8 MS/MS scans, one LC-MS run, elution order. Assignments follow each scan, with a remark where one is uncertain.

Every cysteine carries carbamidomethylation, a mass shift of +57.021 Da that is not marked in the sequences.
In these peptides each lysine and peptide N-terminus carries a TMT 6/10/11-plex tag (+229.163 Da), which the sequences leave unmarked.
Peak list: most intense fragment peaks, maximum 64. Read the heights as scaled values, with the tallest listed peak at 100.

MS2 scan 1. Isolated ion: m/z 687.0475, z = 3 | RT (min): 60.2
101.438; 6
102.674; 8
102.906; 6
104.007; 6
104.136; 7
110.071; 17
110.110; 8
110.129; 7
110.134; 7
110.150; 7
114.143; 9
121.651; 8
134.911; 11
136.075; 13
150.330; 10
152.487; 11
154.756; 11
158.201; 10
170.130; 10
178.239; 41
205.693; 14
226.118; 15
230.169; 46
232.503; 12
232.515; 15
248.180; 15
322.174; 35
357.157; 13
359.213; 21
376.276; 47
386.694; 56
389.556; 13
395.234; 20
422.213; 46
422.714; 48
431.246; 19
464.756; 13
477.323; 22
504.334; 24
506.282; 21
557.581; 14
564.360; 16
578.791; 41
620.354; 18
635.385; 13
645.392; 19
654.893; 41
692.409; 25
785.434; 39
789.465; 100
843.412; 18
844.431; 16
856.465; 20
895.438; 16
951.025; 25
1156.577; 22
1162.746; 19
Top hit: SNPSAVAGNEIPGASTK with an M+1 precursor - 0.99
Elemental formula: C82[13C]8H150N22[15N]2O30; Intensity explained: 34%; Backbone bonds with an ion: 10 of 16; Protein: Tight junction protein 2 (TJP2, A0ABI7ZKL8); Protein's organism: Felis catus
Explained peaks:
226.118,internal PGA
230.169,cleaved tag
376.276,y1
395.234,y6²⁺
431.246,b2
477.323,y2
564.360,y3
635.385,y4
692.409,y5
785.434,b6
789.465,y6
856.465,b7
1156.577,b10

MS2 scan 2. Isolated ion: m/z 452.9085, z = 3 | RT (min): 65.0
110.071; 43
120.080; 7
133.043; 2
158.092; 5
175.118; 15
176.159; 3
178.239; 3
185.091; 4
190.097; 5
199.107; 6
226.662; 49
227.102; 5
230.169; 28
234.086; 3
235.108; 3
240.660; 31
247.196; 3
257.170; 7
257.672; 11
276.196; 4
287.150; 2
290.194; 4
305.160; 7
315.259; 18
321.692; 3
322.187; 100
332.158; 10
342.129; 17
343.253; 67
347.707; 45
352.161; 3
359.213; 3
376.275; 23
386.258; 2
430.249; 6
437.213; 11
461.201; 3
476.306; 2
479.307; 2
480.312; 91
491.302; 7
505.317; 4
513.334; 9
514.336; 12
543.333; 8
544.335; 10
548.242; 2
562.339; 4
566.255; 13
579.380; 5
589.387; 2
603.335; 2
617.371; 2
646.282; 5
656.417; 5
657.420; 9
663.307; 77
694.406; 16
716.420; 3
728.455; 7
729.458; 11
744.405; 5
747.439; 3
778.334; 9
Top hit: LHVDPEN[+0.9840]FR - 0.90
Elemental formula: C58[13C]4H94N15[15N]O18; Intensity explained: 72%; Backbone bonds with an ion: 8 of 8
Explained peaks:
110.071,H immonium
120.080,F immonium
158.092,y1-NH3
175.118,y1
199.107,internal PE-CO
227.102,internal PE
230.169,cleaved tag
240.660,b2²⁺
290.194,b3²⁺
305.160,y2-NH3
315.259,a1
322.187,y2
332.158,y5²⁺
342.129,internal DPE
343.253,b1
347.707,b4²⁺
352.161,internal HVD
437.213,y3
480.312,b2
548.242,y4-H2O
566.255,y4
579.380,b3
646.282,y5-NH3
663.307,y5
694.406,b4
778.334,y6

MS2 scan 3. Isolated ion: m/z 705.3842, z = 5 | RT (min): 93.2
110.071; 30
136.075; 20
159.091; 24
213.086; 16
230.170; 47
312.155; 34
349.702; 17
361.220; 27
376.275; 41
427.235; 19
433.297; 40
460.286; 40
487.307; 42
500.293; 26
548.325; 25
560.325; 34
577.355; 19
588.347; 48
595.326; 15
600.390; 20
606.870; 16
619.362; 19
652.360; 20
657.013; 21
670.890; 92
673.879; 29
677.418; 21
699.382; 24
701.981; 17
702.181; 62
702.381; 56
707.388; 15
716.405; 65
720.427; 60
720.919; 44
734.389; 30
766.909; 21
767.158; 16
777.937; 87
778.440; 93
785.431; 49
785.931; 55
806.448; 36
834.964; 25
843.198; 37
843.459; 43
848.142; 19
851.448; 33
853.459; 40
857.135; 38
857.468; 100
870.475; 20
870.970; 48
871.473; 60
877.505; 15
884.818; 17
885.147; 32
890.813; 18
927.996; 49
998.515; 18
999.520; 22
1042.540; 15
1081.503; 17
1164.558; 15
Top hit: SGLLAGDRLVEVN[+0.9840]GENVEKETHQQVVSR - 0.95
Elemental formula: C144[13C]8H254N42[15N]2O51; Intensity explained: 68%; Backbone bonds with an ion: 16 of 27; Protein: Na(+)/H(+) exchange regulatory cofactor NHE-RF (SLC9A3R1, A0ABI8AF27); Protein's organism: Felis catus
Explained peaks:
110.071,H immonium
230.170,cleaved tag
349.702,y6-H2O²⁺
361.220,y3
427.235,y7²⁺
460.286,y4
487.307,b3
500.293,b8²⁺
548.325,b9-NH3²⁺
588.347,y5
600.390,b4
657.013,y15³⁺
670.890,b11²⁺
699.382,y6-NH3
701.981,parent-NH3⁵⁺
702.181,parent-NH3⁵⁺ M+1
702.381,parent-NH3⁵⁺ M+2
716.405,y6
720.427,b12²⁺
720.919,b12²⁺ M+1
777.937,b13²⁺
778.440,b13²⁺ M+1
785.431,y11²⁺
785.931,y11²⁺ M+1
806.448,b14²⁺
834.964,y12²⁺
853.459,y7
857.135,b20³⁺
857.468,b20³⁺ M+1
870.970,b15²⁺
871.473,b15²⁺ M+1
890.813,b21³⁺
927.996,b16²⁺
1042.540,y16²⁺

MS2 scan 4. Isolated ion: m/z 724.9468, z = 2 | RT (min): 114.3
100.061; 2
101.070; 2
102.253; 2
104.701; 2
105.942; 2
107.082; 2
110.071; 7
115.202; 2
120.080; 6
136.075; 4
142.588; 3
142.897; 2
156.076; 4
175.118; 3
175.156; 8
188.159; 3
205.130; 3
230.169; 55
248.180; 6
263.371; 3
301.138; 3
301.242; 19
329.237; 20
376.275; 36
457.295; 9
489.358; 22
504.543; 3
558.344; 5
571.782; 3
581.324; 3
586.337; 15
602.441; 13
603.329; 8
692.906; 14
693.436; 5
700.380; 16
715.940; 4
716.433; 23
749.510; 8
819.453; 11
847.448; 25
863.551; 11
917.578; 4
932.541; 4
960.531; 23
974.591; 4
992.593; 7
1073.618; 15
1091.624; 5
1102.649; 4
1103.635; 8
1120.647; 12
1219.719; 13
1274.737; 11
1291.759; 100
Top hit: VQENFLLK - 0.99
Elemental formula: C62[13C]8H115N13[15N]2O17; Intensity explained: 62%; Backbone bonds with an ion: 7 of 7
Explained peaks:
101.070,Q immonium
120.080,F immonium
230.169,cleaved tag
301.242,a1
329.237,b1
376.275,y1
457.295,b2
489.358,y2
558.344,a3
586.337,b3
602.441,y3
700.380,b4
715.940,parent-H2O²⁺
716.433,parent-NH3²⁺
749.510,y4
819.453,a5
847.448,b5
863.551,y5
932.541,a6
960.531,b6
974.591,y6-H2O
992.593,y6
1073.618,b7
1102.649,y7-H2O
1103.635,y7-NH3
1120.647,y7

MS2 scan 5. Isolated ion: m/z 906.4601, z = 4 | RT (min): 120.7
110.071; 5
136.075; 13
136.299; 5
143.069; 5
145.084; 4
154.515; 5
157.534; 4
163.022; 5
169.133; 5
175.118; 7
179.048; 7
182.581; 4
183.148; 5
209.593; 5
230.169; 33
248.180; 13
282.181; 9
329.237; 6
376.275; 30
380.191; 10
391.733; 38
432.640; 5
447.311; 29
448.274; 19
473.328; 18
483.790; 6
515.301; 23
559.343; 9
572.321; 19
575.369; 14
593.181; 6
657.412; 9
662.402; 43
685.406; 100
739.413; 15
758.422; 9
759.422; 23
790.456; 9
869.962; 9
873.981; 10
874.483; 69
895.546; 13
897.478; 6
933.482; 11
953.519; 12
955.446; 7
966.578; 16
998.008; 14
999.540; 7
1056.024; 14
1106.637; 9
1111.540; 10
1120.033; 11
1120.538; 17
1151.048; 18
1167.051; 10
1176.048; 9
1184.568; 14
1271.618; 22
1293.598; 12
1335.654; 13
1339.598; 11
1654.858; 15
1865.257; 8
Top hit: VADGLPLAASMQ[+0.9840]EDEQSGRDLQQYQSQAK - 0.70; alternatively VADGLPLAASMQEDEQSGRDLQQYQSQAK with an M+1 precursor - 0.05; alternatively VADGLPLAASMQEDEQ[+0.9840]SGRDLQQYQSQAK - 0.05; alternatively VADGLPLAASMQEDEQSGRDLQ[+0.9840]QYQSQAK - 0.05
Protein: Vesicle-trafficking protein SEC22b (SEC22B, A0ABI8AGX0); Protein's organism: Felis catus
Explained peaks, taking the likeliest candidate:
136.075,Y immonium
230.169,cleaved tag
282.181,internal PLA
329.237,b1
376.275,y1
447.311,y2
515.301,b3
572.321,b4
575.369,y3
657.412,a5
662.402,y4
685.406,b5
790.456,y5
895.546,b7
933.482,y14²⁺
953.519,y6
966.578,b8
998.008,y15²⁺
1106.637,b10-H2O
1111.540,y17-NH3²⁺
1120.033,y17²⁺
1120.538,y17²⁺ M+1
1151.048,b20²⁺
1176.048,y18-NH3²⁺
1184.568,y18²⁺
1271.618,b22²⁺
1293.598,y20²⁺
1335.654,b23²⁺

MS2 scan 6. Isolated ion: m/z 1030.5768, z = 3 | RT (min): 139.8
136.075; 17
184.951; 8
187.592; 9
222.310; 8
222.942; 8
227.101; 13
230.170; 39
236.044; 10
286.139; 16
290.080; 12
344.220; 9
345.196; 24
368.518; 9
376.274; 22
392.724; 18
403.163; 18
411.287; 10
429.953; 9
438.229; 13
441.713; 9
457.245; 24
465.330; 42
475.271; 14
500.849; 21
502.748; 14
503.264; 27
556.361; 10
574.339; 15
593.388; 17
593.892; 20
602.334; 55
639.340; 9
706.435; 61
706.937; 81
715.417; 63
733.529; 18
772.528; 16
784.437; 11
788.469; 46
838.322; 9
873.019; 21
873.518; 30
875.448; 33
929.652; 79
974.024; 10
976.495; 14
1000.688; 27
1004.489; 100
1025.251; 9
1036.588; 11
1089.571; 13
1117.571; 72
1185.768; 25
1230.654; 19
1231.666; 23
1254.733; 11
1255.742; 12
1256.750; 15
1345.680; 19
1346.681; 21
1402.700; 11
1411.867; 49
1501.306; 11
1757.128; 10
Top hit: DGTVLCELIN[+0.9840]GLYPEGQAPVKK - 0.99
Elemental formula: C130[13C]12H232N29[15N]3O41S; Intensity explained: 78%; Backbone bonds with an ion: 16 of 21; Protein: Transgelin (TAGLN2, A0ABI7XMM5); Protein's organism: Felis catus
Explained peaks:
136.075,Y immonium
227.101,internal PE
230.170,cleaved tag
286.139,internal IN[+0.9840]G
290.080,internal CE
345.196,b1
376.274,y1
403.163,internal LCE
465.330,y4²⁺
475.271,a3
500.849,y5²⁺
503.264,b3
556.361,y6-NH3²⁺
574.339,a4
593.388,y7²⁺
593.892,y7²⁺ M+1
602.334,b4
706.435,y9²⁺
706.937,y9²⁺ M+1
715.417,b5
733.529,y2
873.019,y12²⁺
873.518,y12²⁺ M+1
875.448,b6
929.652,y4
976.495,a7
1000.688,y5
1004.489,b7
1089.571,a8
1117.571,b8
1185.768,y7
1230.654,b9
1231.666,b9 M+1
1345.680,b10
1346.681,b10 M+1
1402.700,b11
1411.867,y9

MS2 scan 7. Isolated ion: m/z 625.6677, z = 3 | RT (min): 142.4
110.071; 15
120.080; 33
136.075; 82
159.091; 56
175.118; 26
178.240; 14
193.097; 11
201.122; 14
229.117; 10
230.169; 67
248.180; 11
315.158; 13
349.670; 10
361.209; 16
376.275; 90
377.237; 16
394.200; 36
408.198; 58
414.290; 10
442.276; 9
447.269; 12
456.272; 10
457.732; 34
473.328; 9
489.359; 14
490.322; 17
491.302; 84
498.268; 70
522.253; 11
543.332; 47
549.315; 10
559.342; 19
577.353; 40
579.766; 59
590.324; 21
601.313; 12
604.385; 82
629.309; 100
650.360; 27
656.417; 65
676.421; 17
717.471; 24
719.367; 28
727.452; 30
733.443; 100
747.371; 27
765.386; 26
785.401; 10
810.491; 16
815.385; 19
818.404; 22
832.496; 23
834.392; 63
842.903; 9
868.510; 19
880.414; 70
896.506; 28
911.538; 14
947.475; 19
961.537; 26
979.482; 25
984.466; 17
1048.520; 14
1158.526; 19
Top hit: FISVGYVDDTQFVR - 0.85
Elemental formula: C84[13C]4H132N19[15N]O25; Intensity explained: 32%; Backbone bonds with an ion: 11 of 13
Explained peaks:
120.080,F immonium
136.075,Y immonium
175.118,y1
230.169,cleaved tag
377.237,b1
490.322,b2
549.315,y4
559.342,b3-H2O
577.353,b3
650.360,y5
676.421,b4
733.443,b5
747.371,y6-H2O
765.386,y6
868.510,a6
880.414,y7
896.506,b6
979.482,y8
Looks chimeric with: MHMWVEDILDK (3+, m/z 625.67): y1 376.275, y2 491.302, b2 498.268, y3 604.385, b3 629.309, y4 717.471, b4 815.385, y5 832.496, y6 961.537, b7 1158.526

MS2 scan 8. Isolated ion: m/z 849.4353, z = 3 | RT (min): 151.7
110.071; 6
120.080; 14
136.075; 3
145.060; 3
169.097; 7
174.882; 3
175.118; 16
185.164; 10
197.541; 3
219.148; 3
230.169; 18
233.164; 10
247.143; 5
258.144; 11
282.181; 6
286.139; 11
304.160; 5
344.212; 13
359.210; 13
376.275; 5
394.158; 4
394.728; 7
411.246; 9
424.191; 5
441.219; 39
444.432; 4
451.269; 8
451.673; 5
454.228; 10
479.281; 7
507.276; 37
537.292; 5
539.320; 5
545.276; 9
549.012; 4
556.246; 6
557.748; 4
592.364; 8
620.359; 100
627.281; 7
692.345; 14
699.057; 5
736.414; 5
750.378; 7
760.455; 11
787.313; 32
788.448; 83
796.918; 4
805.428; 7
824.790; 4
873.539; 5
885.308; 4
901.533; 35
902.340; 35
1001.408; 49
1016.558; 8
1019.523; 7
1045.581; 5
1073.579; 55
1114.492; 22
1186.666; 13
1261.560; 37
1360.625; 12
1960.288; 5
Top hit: NYLPAIN[+0.9840]GIVFLVDCADHER - 0.40
Explained peaks:
110.071,H immonium
120.080,F immonium
136.075,Y immonium
169.097,internal PA
175.118,y1
219.148,internal VF-CO
230.169,cleaved tag
247.143,internal VF
282.181,internal LPA
286.139,internal IN[+0.9840]G
304.160,y2
344.212,b1
394.158,y6²⁺
424.191,y3-NH3
441.219,y3
451.673,y7²⁺
454.228,internal PAIN[+0.9840]G
479.281,a2
507.276,b2
556.246,y4
557.748,y9²⁺
592.364,a3
620.359,b3
627.281,y5
760.455,a5
787.313,y6
788.448,b5
873.539,a6
885.308,y7-NH3
901.533,b6
902.340,y7
1001.408,y8
1016.558,b7
1045.581,a8
1073.579,b8
1114.492,y9
1186.666,b9
1261.560,y10
1360.625,y11

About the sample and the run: Organism: Felis catus. Sample details: material: kidney cortex. Proteins were cut into peptides with trypsin. Which instrument? Orbitrap Fusion Lumos.